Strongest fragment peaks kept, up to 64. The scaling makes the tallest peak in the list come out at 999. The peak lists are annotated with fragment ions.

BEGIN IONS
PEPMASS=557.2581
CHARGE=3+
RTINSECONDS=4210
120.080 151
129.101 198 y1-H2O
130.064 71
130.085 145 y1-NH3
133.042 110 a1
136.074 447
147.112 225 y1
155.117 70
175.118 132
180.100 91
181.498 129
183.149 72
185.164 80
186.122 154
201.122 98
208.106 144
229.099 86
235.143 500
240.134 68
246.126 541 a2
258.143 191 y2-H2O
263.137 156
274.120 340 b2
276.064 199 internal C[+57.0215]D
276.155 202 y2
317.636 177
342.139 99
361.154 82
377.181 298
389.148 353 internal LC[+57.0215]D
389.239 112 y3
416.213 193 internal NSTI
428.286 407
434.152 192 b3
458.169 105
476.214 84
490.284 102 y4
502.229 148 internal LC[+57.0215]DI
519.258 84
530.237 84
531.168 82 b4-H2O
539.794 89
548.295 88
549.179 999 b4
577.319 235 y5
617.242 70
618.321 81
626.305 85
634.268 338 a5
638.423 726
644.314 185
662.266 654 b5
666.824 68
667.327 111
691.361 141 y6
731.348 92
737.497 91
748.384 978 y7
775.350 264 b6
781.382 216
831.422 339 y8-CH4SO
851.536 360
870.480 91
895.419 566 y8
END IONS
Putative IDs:
* C[+57.0215]LC[+57.0215]DILM[+15.9949]GNSTIEK | firm
Chemical formula: C67H116N18O25S3
Precursor mass error: +0.2 ppm
Backbone bonds with an ion: 12 of 13
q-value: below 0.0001
From protein: Protein NLRC3 (KIW84_023345, A0A9D4YDX6)
Protein positions: 249-262
Species: Pisum sativum
Measured neutral mass: 1668.752 Da
Order not fixed by the main ion series: C1-L2

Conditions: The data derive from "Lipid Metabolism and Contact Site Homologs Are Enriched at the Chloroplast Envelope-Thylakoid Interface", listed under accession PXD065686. The biological material was derived from Lathyrus oleraceus. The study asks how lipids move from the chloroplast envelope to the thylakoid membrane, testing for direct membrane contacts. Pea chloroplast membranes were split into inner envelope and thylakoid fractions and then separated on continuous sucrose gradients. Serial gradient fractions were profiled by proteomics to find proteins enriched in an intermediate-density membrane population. Conditions of this sample: material: chloroplast membrane fraction; extract: sucrose gradient membrane fraction, in-gel tryptic digest. Protease for the digest: trypsin. Measurements were performed with Orbitrap Eclipse as the instrument.